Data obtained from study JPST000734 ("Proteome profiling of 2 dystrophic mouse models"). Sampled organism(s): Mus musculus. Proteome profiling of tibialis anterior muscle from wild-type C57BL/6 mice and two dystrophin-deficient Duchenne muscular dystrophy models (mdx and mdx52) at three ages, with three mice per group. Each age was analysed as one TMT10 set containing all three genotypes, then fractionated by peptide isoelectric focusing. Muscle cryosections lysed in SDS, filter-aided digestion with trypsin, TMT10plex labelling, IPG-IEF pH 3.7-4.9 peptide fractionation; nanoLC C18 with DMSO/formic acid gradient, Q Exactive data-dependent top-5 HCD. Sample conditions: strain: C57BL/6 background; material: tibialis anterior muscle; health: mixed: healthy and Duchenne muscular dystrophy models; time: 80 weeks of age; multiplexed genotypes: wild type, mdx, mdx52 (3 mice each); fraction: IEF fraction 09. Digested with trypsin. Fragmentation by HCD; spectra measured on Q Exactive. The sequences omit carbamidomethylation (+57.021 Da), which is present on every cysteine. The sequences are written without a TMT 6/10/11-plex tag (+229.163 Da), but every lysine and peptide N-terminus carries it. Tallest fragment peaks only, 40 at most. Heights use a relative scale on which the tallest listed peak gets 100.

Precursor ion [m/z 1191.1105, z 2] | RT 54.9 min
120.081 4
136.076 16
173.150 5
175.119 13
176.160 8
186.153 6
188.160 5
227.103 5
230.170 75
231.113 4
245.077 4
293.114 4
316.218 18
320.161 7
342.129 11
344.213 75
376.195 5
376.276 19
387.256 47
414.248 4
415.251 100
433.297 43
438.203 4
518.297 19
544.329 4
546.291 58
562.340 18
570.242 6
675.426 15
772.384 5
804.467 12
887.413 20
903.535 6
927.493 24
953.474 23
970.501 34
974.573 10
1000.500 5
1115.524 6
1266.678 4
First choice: NAMPEDIDEYAVEIEGK (confidence 90%)
Mods: only the fixed ones | Formula: C98[13C]8H167N21[15N]2O36S | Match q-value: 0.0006 | Source protein: Titin (Ttn, A2ASS6) | Residues: 13157-13173 | Taxon: Mus musculus
Interpreted peaks: imm Y at 136.076, internal PE at 227.103, cleaved tag at 230.170, internal ED at 245.077, internal EY at 293.114, a1 at 316.218, internal PED at 342.129, b1 at 344.213, y1 at 376.276, a2 at 387.256, b2 at 415.251, y2 at 433.297, a3 at 518.297, y3-H2O at 544.329, b3 at 546.291, y3 at 562.340, internal PEDID at 570.242, y4 at 675.426, b5 at 772.384, y5 at 804.467, b6 at 887.413, y6 at 903.535, y7 at 974.573, b7 at 1000.500, b8 at 1115.524, y9 at 1266.678